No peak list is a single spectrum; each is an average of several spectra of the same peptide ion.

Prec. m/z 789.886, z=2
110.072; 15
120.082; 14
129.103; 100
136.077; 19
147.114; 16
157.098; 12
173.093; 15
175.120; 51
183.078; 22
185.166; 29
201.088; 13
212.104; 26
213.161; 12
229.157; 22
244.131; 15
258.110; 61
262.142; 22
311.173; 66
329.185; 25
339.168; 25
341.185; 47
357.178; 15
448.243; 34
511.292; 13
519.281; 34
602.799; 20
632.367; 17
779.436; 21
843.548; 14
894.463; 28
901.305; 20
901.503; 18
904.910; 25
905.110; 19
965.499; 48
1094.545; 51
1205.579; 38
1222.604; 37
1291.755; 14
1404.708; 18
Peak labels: y1 at 147.114 | y2 at 262.142 | y4 at 448.243 | y5 at 519.281 | y6 at 632.367 | y7 at 779.436 | y8 at 894.463 | y9 at 965.499 | y10 at 1094.545 | y11 at 1222.604 | b2 at 201.088 | b3 at 258.110 | b4 at 357.178 | y1-H2O at 129.103 | y2-H2O at 244.131 | y11-NH3 at 1205.579 | y11-H2O^2 at 602.799 | b2-H2O at 183.078 | b4-H2O at 339.168 | a2 at 173.093 | a4 at 329.185 | int. GV at 157.098 | Imm-F at 120.082
Top hit: EAGVQEADFLASVDK 0.99
Chemical formula: C68H107N17O26
Intensity explained: 62%
Cleavages seen: 12 of 14
Residues the ladder does not order: E1-A2, S12-V13

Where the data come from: Sample organism: Escherichia coli. The method of fragmentation was HCD.